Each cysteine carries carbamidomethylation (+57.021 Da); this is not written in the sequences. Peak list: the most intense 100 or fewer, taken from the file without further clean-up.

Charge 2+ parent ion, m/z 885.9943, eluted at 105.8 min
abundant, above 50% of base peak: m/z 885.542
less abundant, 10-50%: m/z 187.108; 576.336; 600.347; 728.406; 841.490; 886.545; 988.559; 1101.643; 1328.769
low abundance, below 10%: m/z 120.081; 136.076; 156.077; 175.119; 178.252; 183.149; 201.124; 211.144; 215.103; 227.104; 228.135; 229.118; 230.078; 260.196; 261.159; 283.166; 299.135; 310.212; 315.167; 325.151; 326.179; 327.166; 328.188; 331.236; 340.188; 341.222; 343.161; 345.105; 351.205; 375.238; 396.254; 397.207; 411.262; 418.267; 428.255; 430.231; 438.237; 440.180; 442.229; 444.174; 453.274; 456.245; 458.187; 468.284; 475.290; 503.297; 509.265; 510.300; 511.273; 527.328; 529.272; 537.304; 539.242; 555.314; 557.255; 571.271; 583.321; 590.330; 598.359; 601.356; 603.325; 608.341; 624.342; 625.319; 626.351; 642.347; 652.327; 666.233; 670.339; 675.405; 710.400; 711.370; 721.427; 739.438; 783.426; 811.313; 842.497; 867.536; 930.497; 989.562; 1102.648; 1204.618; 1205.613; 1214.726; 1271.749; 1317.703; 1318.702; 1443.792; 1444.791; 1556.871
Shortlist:
1. DVLDGGLLFIQPGATVR (near certain, 99%)
Mass error: +3.6 ppm | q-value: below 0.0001 | Precursor neutral mass: 1769.974 Da | Residues the ladder does not order: D1-V2, G13-A14, T15-V16
Fragment annotation:
- immonium F, 120.081
- y1+, 175.119
- a2+, 187.108
- internal TV, 201.124
- b2+, 215.103
- internal GGL, 228.135
- internal LD, 229.118
- internal DGG, 230.078
- internal LF, 261.159
- internal PGAT, 327.166
- b3+, 328.188
- internal LDGG, 343.161
- y3+, 375.238
- y5+, 503.297
- b6-H2O+, 539.242
- b6+, 557.255
- y6-NH3+, 583.321
- y6+, 600.347
- y6+ isotope, 601.356
- a7+, 642.347
- b7-H2O+, 652.327
- b7+, 670.339
- y7-H2O+, 710.400
- y7+, 728.406
- b8+, 783.426
- y8+, 841.490
- y8+ isotope, 842.497
- b9+, 930.497
- y9+, 988.559
- y9+ isotope, 989.562
- y10+, 1101.643
- y10+ isotope, 1102.648
- y11+, 1214.726
- y12+, 1271.749
- y13+, 1328.769
- y14+, 1443.792
- y14+ isotope, 1444.791
- y15+, 1556.871

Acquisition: Source species: Moorella thermoacetica ATCC 39073. Sample details: strain: ATCC 39073. Protein cleavage by trypsin. The instrument was Orbitrap Fusion Lumos, and the fragmentation method was HCD.